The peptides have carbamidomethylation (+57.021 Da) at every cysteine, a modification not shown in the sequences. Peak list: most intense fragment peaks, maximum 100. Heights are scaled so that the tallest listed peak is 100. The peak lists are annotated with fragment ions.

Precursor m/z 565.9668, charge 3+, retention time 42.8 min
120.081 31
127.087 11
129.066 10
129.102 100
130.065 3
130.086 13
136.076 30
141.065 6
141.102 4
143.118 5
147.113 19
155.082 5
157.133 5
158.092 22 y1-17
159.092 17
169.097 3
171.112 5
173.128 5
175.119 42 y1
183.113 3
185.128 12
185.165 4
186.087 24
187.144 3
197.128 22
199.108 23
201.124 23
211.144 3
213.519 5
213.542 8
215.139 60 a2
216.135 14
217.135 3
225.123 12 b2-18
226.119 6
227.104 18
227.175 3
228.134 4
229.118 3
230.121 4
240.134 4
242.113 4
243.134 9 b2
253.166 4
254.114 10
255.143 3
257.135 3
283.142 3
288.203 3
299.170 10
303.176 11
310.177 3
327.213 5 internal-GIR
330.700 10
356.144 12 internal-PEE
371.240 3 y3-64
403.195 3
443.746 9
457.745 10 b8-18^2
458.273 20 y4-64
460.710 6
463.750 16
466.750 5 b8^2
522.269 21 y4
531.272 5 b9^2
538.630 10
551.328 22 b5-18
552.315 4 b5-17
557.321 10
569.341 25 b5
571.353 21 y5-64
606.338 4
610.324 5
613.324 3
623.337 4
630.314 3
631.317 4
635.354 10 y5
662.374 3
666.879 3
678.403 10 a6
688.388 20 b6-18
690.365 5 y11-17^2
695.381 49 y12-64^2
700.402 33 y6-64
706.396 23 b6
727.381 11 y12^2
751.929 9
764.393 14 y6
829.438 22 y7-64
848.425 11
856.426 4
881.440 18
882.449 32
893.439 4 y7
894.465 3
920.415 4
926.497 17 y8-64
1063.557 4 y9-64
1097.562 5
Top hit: ELGIRHPEELSLM[+15.9949]R - firm, 99%
PTMs: oxidation on M13 | Elemental formula: C72H122N22O23S | Backbone bonds with an ion: 8 of 13 | Observed mass: 1694.879 Da | Residues whose order the peaks leave open: E1-L2, G3-R5, S11-M13

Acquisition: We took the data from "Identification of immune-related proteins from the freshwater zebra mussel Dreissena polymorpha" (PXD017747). The material is from Dreissena polymorpha. Proteins were subjected to digestion with trypsin. Data acquired on Q Exactive HF.